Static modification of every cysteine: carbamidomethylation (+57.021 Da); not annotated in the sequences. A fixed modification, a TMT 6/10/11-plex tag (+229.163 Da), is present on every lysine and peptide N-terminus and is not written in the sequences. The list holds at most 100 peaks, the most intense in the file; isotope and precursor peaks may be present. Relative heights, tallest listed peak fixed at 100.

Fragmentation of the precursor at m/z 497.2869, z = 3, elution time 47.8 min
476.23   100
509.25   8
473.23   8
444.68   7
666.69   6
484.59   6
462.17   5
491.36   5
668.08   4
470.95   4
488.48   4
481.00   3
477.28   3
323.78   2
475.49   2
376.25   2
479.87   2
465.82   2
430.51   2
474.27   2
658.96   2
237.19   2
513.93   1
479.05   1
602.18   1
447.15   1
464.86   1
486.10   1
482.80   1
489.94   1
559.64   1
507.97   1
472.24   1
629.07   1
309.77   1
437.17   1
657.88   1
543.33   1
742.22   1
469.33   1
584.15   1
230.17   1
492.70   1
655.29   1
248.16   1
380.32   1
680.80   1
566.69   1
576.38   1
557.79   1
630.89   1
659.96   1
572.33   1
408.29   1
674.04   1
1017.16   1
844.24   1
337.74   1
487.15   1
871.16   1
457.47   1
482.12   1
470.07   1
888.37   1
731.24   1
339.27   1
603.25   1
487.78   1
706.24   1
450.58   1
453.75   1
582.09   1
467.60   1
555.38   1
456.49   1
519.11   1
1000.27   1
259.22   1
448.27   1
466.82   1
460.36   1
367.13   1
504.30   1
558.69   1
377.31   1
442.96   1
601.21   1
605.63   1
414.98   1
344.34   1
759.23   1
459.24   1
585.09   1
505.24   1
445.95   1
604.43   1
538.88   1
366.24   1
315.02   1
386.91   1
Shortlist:
- RMEIEEPK (90%)
Share of listed intensity explained: 15%
Bonds covered: 4 of 7
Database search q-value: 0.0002
Species: Mus musculus
Observed mass: 1488.839 Da
Order taken from the database: R1-E3, I4-E5
What each peak is: 323.78 b3++ | 376.25 y1 | 377.31 y1 13C | 444.68 b5++ | 473.23 y2 | 474.27 y2 13C | 491.36 precursor-H2O+++ | 509.25 b6++

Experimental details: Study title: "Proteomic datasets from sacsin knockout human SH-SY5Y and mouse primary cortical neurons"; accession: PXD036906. Sample origin: Mus musculus. Digestion was done with trypsin. Acquired with CID fragmentation. Low-resolution MS/MS; allow 0.5 m/z on fragment masses.